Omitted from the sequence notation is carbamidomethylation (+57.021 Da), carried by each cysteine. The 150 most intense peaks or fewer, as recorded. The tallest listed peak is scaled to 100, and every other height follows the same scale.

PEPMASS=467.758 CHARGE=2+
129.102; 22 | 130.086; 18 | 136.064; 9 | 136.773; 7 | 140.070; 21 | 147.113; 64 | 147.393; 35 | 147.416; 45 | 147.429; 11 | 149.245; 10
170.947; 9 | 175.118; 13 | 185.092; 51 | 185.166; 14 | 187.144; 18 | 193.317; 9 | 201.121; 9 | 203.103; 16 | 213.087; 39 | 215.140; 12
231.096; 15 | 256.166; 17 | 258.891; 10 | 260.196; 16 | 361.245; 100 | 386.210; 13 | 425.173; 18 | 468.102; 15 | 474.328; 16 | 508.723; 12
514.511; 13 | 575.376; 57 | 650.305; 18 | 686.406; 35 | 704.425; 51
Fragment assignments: {"129.102": "y1-H2O", "130.086": "y1-NH3", "147.113": "y1", "187.144": "internal-TI-CO", "203.103": "a2", "213.087": "b2-H2O", "215.140": "internal-TI", "231.096": "b2", "260.196": "y2", "361.245": "y3", "474.328": "y4", "575.376": "y5", "686.406": "y6-H2O", "704.425": "y6"}
Rank 1: ETETITIK - 99%
Modified residues: none | Chemical formula: C40H71N9O16 | Calculated mass: 933.5019 Da | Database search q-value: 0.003 | Observed mass: 933.501 Da | Order not shown by the fragments: E1-T2

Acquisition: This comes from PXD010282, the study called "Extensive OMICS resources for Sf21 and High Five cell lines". Species in the dataset: Spodoptera frugiperda and Trichoplusia ni. Conditions of this sample: strain: High Five; material: cells; extract: tryptic peptides, high pH reversed-phase prefractionated; method: MaxQuant Andromeda peak list, HCD FTMS. Protease used: trypsin. The software merged each recognised isotope cluster into one peak at charge 1.